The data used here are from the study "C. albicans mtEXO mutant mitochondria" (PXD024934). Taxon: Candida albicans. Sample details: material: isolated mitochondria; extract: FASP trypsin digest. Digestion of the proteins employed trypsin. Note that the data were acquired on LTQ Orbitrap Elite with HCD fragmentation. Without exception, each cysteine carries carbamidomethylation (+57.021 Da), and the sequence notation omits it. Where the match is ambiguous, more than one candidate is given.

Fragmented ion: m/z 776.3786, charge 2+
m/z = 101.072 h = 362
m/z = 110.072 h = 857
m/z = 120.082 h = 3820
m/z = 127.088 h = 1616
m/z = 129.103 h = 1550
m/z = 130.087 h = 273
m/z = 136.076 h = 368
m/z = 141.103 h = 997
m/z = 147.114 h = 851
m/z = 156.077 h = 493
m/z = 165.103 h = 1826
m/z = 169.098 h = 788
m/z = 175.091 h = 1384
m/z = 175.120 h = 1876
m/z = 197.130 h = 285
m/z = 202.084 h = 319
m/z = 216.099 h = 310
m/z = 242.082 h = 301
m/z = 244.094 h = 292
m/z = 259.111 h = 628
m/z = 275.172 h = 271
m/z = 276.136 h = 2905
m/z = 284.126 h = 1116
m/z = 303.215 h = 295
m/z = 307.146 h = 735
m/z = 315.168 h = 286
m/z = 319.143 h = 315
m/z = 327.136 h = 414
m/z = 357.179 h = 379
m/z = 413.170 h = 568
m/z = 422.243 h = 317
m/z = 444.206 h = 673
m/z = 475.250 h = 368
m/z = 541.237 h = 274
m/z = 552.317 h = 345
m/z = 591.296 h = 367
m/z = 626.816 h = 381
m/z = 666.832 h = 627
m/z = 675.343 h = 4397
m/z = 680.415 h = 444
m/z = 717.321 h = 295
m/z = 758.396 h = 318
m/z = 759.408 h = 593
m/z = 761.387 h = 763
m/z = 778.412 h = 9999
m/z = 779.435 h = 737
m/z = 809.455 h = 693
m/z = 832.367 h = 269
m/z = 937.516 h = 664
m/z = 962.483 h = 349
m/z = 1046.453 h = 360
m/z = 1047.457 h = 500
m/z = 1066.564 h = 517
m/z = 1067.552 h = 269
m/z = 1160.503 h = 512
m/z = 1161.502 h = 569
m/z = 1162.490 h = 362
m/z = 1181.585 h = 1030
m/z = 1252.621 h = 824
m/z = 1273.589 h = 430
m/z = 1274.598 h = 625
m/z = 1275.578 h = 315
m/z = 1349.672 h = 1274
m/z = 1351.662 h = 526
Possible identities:
1. AMPADEQETYIKR: 99%
Modifications: none; Molecular formula: C66H106N18O23S; Precursor mass error: +1.8 ppm; Share of listed intensity explained: 30%; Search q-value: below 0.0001; From protein: Isocitrate lyase (ICL1, Q9P8Q7); Observed mass: 1550.743 Da; Order taken from the database: A1-M2, T9-I11
Peaks accounted for:
m/z = 101.072 h = 362 id = immonium Q
m/z = 110.072 h = 857 id = unknown
m/z = 120.082 h = 3820 id = unknown
m/z = 127.088 h = 1616 id = unknown
m/z = 129.103 h = 1550 id = unknown
m/z = 130.087 h = 273 id = unknown
m/z = 136.076 h = 368 id = immonium Y
m/z = 141.103 h = 997 id = unknown
m/z = 147.114 h = 851 id = unknown
m/z = 156.077 h = 493 id = unknown
m/z = 165.103 h = 1826 id = unknown
m/z = 169.098 h = 788 id = unknown
m/z = 175.091 h = 1384 id = a2
m/z = 175.120 h = 1876 id = y1
m/z = 197.130 h = 285 id = unknown
m/z = 202.084 h = 319 id = unknown
m/z = 216.099 h = 310 id = unknown
m/z = 242.082 h = 301 id = unknown
m/z = 244.094 h = 292 id = unknown
m/z = 259.111 h = 628 id = unknown
m/z = 275.172 h = 271 id = unknown
m/z = 276.136 h = 2905 id = unknown
m/z = 284.126 h = 1116 id = int. PAD
m/z = 303.215 h = 295 id = y2
m/z = 307.146 h = 735 id = unknown
m/z = 315.168 h = 286 id = unknown
m/z = 319.143 h = 315 id = unknown
m/z = 327.136 h = 414 id = unknown
m/z = 357.179 h = 379 id = unknown
m/z = 413.170 h = 568 id = int. PADE
m/z = 422.243 h = 317 id = unknown
m/z = 444.206 h = 673 id = unknown
m/z = 475.250 h = 368 id = unknown
m/z = 541.237 h = 274 id = unknown
m/z = 552.317 h = 345 id = unknown
m/z = 591.296 h = 367 id = y9++
m/z = 626.816 h = 381 id = y10++
m/z = 666.832 h = 627 id = y11-NH3++
m/z = 675.343 h = 4397 id = y11++
m/z = 680.415 h = 444 id = y5
m/z = 717.321 h = 295 id = unknown
m/z = 758.396 h = 318 id = unknown
m/z = 759.408 h = 593 id = unknown
m/z = 761.387 h = 763 id = unknown
m/z = 778.412 h = 9999 id = unknown
m/z = 779.435 h = 737 id = unknown
m/z = 809.455 h = 693 id = y6
m/z = 832.367 h = 269 id = unknown
m/z = 937.516 h = 664 id = y7
m/z = 962.483 h = 349 id = unknown
m/z = 1046.453 h = 360 id = unknown
m/z = 1047.457 h = 500 id = unknown
m/z = 1066.564 h = 517 id = y8
m/z = 1067.552 h = 269 id = unknown
m/z = 1160.503 h = 512 id = unknown
m/z = 1161.502 h = 569 id = unknown
m/z = 1162.490 h = 362 id = unknown
m/z = 1181.585 h = 1030 id = y9
m/z = 1252.621 h = 824 id = y10
m/z = 1273.589 h = 430 id = unknown
m/z = 1274.598 h = 625 id = unknown
m/z = 1275.578 h = 315 id = unknown
m/z = 1349.672 h = 1274 id = y11
m/z = 1351.662 h = 526 id = unknown